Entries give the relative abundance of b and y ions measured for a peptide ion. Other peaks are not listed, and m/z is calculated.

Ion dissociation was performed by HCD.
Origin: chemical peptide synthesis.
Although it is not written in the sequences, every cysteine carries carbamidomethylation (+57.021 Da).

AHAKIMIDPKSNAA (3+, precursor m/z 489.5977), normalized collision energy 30
• (161.0921, 15) y2
• (209.1033, 69) b2
• (261.1634, 2) b5(2+)
• (280.1404, 16) b3
• (294.1610, 11) y6(2+)
• (326.6836, 9) b6(2+)
• (383.2256, 10) b7(2+)
• (408.2354, 9) b4
• (440.7391, 39) b8(2+)
• (490.2620, 59) y5
• (521.3195, 20) b5
• (553.3130, 6) b10(2+)
• (587.3148, 100) y6
• (594.3263, 6) y11(2+)
• (596.8290, 7) b11(2+)
• (629.8448, 12) y12(2+)
• (652.3599, 21) b6
• (653.8505, 8) b12(2+)
• (689.3690, 8) b13(2+)
• (698.3743, 6) y13(2+)
• (702.3417, 24) y7
• (765.4440, 9) b7
• (815.4258, 10) y8
• (880.4709, 22) b8
• (946.4662, 5) y9
• (1059.5503, 3) y10

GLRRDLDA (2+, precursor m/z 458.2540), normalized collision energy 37
• (171.1128, 5) b2
• (205.0819, 18) y2
• (242.1611, 10) b4(2+)
• (299.6746, 100) b5(2+)
• (327.2139, 3) b3
• (356.2166, 10) b6(2+)
• (373.2012, 2) y6(2+)
• (413.7301, 67) b7(2+)
• (483.3150, 2) b4
• (589.2940, 6) y5
• (711.4260, 1) b6

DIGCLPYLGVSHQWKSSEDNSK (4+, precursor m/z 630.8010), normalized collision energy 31
• (147.1128, 16) y1
• (229.1183, 34) b2
• (234.1448, 5) y2
• (286.1397, 6) b3
• (348.1878, 9) y3
• (446.1704, 4) b4
• (463.2147, 4) y4
• (559.2545, 3) b5
• (567.9445, 3) y15(3+)
• (654.6499, 78) y17(3+)
• (673.3102, 5) y11(2+)
• (679.2893, 4) y6
• (692.3446, 21) y18(3+)
• (716.8262, 13) y12(2+)
• (764.6953, 3) y20(3+)
• (766.3214, 14) y7
• (794.8712, 60) y14(2+)
• (851.4132, 43) y15(2+)
• (894.4163, 5) y8
• (932.9448, 21) y16(2+)
• (981.4713, 100) y17(2+)
• (1038.0133, 11) y18(2+)
• (1080.4956, 6) y9
• (1208.5542, 3) y10
• (1432.6451, 3) y12

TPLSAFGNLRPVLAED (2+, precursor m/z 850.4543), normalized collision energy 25
• (134.0448, 2) y1
• (199.1077, 29) b2
• (263.0874, 19) y2
• (312.1918, 50) b3
• (334.1245, 21) y3
• (399.2238, 42) b4
• (447.2086, 19) y4
• (470.2609, 46) b5
• (529.2931, 5) b10(2+)
• (577.8195, 2) b11(2+)
• (617.3293, 34) b6
• (627.3537, 18) b12(2+)
• (643.3297, 69) y6
• (674.3508, 8) b7
• (683.8957, 56) b13(2+)
• (694.8621, 1) y13(2+)
• (719.4142, 71) b14(2+)
• (751.4041, 10) y14(2+)
• (783.9355, 100) b15(2+)
• (788.3937, 7) b8
• (799.4308, 36) y7
• (799.9305, 48) y15(2+)
• (901.4778, 15) b9
• (912.5149, 17) y8
• (1026.5579, 20) y9
• (1057.5789, 58) b10
• (1083.5793, 81) y10
• (1230.6477, 77) y11
• (1253.7001, 17) b12
• (1301.6848, 37) y12
• (1366.7842, 15) b13
• (1388.7168, 54) y13
• (1437.8213, 11) b14
• (1501.8009, 15) y14

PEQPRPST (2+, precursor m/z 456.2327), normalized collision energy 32
• (120.0655, 5) y1
• (227.1026, 45) b2
• (304.1503, 6) y3
• (355.1612, 21) b3
• (460.2514, 7) y4
• (557.3042, 100) y5
• (685.3628, 67) y6
• (814.4053, 74) y7

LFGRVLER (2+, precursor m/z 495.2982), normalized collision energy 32
• (175.1190, 100) y1
• (261.1598, 12) b2
• (304.1616, 6) y2
• (318.1812, 3) b3
• (336.7112, 3) y5(2+)
• (365.2219, 11) y6(2+)
• (417.2456, 20) y3
• (438.7561, 13) y7(2+)
• (474.2823, 20) b4
• (516.3140, 23) y4
• (573.3508, 6) b5
• (686.4348, 11) b6
• (729.4366, 3) y6
• (815.4774, 61) b7
• (876.5050, 2) y7

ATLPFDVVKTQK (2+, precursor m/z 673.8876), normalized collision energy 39
• (147.1128, 32) y1
• (173.0921, 61) b2
• (275.1714, 20) y2
• (376.2191, 98) y3
• (409.2425, 5) y7(2+)
• (482.7767, 9) y8(2+)
• (504.3140, 100) y4
• (530.2973, 25) b5
• (531.3031, 48) y9(2+)
• (603.3824, 64) y5
• (702.4509, 48) y6
• (817.4778, 84) y7
• (964.5462, 66) y8
• (1061.5990, 66) y9
• (1174.6830, 2) y10

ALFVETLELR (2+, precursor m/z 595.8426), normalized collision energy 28
• (175.1190, 5) y1
• (185.1284, 35) b2
• (288.2030, 8) y2
• (332.1969, 41) b3
• (417.2456, 11) y3
• (430.2478, 2) y7(2+)
• (431.2653, 7) b4
• (503.7820, 15) y8(2+)
• (530.3297, 11) y4
• (560.3079, 4) b5
• (631.3774, 37) y5
• (760.4199, 100) y6
• (859.4883, 62) y7
• (1006.5568, 51) y8

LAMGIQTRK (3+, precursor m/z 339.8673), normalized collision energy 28
• (147.1128, 8) y1
• (185.1284, 11) b2
• (266.6637, 3) y4(2+)
• (303.2139, 3) y2
• (323.2057, 10) y5(2+)
• (351.7165, 29) y6(2+)
• (373.1904, 2) b4
• (404.2616, 17) y3
• (417.2367, 35) y7(2+)
• (452.7553, 19) y8(2+)
• (532.3202, 60) y4
• (645.4042, 12) y5
• (702.4257, 100) y6
• (833.4662, 4) y7

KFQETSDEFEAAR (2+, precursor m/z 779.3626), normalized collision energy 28
• (175.1190, 29) y1
• (246.1561, 16) y2
• (276.1707, 50) b2
• (317.1932, 40) y3
• (404.2292, 34) b3
• (446.2358, 13) y4
• (513.2303, 3) y9(2+)
• (533.2719, 26) b4
• (593.3042, 34) y5
• (621.2697, 2) b10(2+)
• (634.3195, 13) b5
• (641.7809, 13) y11(2+)
• (715.3151, 19) y12(2+)
• (721.3515, 6) b6
• (722.3468, 66) y6
• (836.3785, 26) b7
• (837.3737, 39) y7
• (924.4058, 68) y8
• (965.4211, 8) b8
• (1025.4534, 100) y9
• (1112.4895, 5) b9
• (1154.4960, 89) y10
• (1241.5321, 10) b10
• (1282.5546, 73) y11
• (1312.5692, 3) b11
• (1383.6063, 3) b12
• (1429.6230, 29) y12

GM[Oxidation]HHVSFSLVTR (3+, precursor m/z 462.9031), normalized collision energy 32
• (175.1190, 25) y1
• (188.1212, 2) y3(2+)
• (205.0641, 2) b2
• (240.0946, 6) b4(2+)
• (244.6632, 2) y4(2+)
• (276.1666, 33) y2
• (289.6288, 9) b5(2+)
• (333.1448, 21) b6(2+)
• (342.1230, 8) b3
• (375.2350, 94) y3
• (406.6790, 5) b7(2+)
• (450.1951, 6) b8(2+)
• (479.1820, 33) b4
• (488.3191, 59) y4
• (523.2931, 6) y9(2+)
• (575.3511, 100) y5
• (578.2504, 11) b5
• (591.8226, 4) y10(2+)
• (665.2824, 12) b6
• (722.4196, 37) y6
• (809.4516, 38) y7
• (812.3508, 3) b7
• (899.3829, 3) b8
• (908.5200, 10) y8
• (1045.5789, 2) y9

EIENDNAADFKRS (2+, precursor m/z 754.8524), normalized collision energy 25
• (243.1339, 36) b2
• (262.1510, 33) y2
• (372.1765, 9) b3
• (390.2459, 17) y3
• (454.7329, 14) y8(2+)
• (537.3143, 65) y4
• (569.2678, 34) y10(2+)
• (601.2464, 17) b5
• (633.7891, 100) y11(2+)
• (652.3413, 31) y5
• (690.3311, 30) y12(2+)
• (702.3311, 15) b12(2+)
• (723.3784, 52) y6
• (786.3264, 8) b7
• (794.4155, 25) y7
• (908.4584, 42) y8
• (972.3905, 15) b9
• (1023.4854, 21) y9
• (1137.5283, 42) y10
• (1266.5709, 35) y11

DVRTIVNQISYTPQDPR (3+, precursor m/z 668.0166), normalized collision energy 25
• (175.1190, 11) y1
• (272.1717, 68) y2
• (306.6586, 21) y5(2+)
• (357.1825, 4) y6(2+)
• (371.2037, 4) b3
• (399.7271, 15) b7(2+)
• (463.7563, 60) b8(2+)
• (515.2573, 4) y4
• (520.2984, 23) b9(2+)
• (563.8144, 23) b10(2+)
• (585.3355, 11) b5
• (612.3100, 77) y5
• (645.3461, 9) b11(2+)
• (659.8229, 4) y11(2+)
• (684.4039, 30) b6
• (695.8699, 11) b12(2+)
• (713.3577, 38) y6
• (798.4468, 17) b7
• (865.9390, 9) b15(2+)
• (876.4210, 32) y7
• (926.5054, 66) b8
• (963.4531, 100) y8
• (1039.5895, 11) b9
• (1076.5371, 9) y9
• (1126.6215, 9) b10

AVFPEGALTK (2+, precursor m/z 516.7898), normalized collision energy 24
• (171.1128, 23) b2
• (318.1812, 14) b3
• (358.2029, 28) y7(2+)
• (431.7371, 100) y8(2+)
• (489.3031, 3) y5
• (618.3457, 4) y6
• (715.3985, 84) y7
• (862.4669, 39) y8